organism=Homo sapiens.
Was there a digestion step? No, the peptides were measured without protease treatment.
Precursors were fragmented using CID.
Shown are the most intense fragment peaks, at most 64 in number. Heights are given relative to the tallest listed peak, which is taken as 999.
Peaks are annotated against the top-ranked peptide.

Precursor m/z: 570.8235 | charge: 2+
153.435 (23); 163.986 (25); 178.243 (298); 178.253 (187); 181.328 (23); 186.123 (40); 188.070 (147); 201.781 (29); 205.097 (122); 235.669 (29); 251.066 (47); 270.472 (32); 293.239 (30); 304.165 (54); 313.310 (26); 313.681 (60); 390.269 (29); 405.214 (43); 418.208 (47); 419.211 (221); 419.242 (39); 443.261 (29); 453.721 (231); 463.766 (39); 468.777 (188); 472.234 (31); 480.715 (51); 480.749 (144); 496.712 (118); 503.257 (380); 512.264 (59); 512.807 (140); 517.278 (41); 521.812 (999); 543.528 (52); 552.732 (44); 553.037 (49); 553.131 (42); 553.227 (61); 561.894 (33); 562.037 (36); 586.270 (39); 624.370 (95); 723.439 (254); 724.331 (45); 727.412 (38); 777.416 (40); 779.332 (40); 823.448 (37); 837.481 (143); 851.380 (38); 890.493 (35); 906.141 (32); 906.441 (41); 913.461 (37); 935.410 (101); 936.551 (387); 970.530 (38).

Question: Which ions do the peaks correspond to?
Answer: 205.097 y1 | 304.165 y2 | 418.208 y3 | 517.278 y4 | 727.412 y6 | 970.530 y8 | 624.370 b6 | 723.439 b7 | 837.481 b8 | 419.242 b8(2+) | 936.551 b9 | 468.777 b9(2+)

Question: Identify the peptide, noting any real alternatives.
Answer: VAKDPIVNVW (prob. 99%)

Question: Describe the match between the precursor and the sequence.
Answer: Against the calculated m/z of 570.8242, the error is -1.3 ppm.

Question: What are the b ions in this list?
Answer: b6, b7, b8 and b9.